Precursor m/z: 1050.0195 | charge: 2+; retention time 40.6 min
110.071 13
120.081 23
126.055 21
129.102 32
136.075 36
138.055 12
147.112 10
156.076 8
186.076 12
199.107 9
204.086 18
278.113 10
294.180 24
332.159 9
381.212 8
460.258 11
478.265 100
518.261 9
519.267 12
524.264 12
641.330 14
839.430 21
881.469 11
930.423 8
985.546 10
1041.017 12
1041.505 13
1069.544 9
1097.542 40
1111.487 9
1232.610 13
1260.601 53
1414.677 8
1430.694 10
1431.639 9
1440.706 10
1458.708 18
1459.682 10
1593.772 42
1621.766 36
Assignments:
120.081  imm. F
129.102  y1-18
136.075  imm. Y
147.112  y1
199.107  internal PT
294.180  y2
332.159  internal PSF
381.212  y3
460.258  y4-18
478.265  y4
524.264  b4
641.330  y5
839.430  y7
881.469  b7
1041.017  precursor-18^2
1041.505  precursor-17^2
1069.544  a9
1097.542  b9
1232.610  a10
1260.601  b10
1440.706  b12-18
1458.708  b12
1593.772  a13
1621.766  b13
ID: GFYRPFISEYPTYPSFK - very strong, 99%
Modifications: none
Chemical formula: C104H139N21O26
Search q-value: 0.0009
Protein match: Uncharacterized protein LOC103524647 isoform X1 (LOC103524647, A0A1S3DUM4)
Precursor neutral mass: 2098.024 Da
Order not shown by the fragments: G1-R4, P5-I7, S8-E9, P11-T12

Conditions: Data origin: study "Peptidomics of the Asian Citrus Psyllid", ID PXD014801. Source organism: Diaphorina citri. Protease digestion: not performed. MS instrument: Orbitrap Fusion Lumos.